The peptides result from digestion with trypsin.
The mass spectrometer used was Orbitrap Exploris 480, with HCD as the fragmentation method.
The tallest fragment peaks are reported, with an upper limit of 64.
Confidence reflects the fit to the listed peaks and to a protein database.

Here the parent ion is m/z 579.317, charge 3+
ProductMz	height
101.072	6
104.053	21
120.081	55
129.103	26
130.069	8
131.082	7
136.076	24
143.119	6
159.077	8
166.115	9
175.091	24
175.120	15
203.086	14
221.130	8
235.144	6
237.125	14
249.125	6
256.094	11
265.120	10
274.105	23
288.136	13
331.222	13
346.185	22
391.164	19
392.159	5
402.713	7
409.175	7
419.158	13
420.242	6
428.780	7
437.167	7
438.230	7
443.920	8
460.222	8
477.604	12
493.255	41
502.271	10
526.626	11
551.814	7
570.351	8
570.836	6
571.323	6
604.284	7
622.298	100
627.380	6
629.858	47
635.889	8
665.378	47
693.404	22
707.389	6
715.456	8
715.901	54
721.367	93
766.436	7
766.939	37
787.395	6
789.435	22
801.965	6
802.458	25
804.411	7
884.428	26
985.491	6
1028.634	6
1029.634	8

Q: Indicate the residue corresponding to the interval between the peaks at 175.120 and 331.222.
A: The residue matching the gap of 156.102 is arginine (R), residue mass 156.101.

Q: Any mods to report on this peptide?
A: Modifications to report: none.

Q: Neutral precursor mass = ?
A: 1734.929 Da, found by subtracting 1.00728 from the m/z and multiplying the difference by 3.

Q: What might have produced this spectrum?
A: GTFTAVGVKAPGFGDRR
Confidence: 99%

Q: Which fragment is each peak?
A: 175.120 (y1), 331.222 (y2), 166.115 (y2^2), 804.411 (y7), 402.713 (y7^2), 438.230 (y8^2), 551.814 (y10^2), 629.858 (y12^2), 665.378 (y13^2), 715.901 (y14^2), 477.604 (y14^3), 789.435 (y15^2), 526.626 (y15^3), 159.077 (b2), 787.395 (y7-NH3), 571.323 (y11-H2O^2), 707.389 (y14-NH3^2), 288.136 (b3-H2O), 460.222 (b5-H2O), 131.082 (a2), 120.081 (immonium F)
Apparently also in the isolation window: GDTYVEFGGGR, 2+, precursor 579.27. Ions: 274.105 (b3), 346.185 (y4), 437.167 (b4), 493.255 (y5), 622.298 (y6), 721.367 (y7), 884.428 (y8)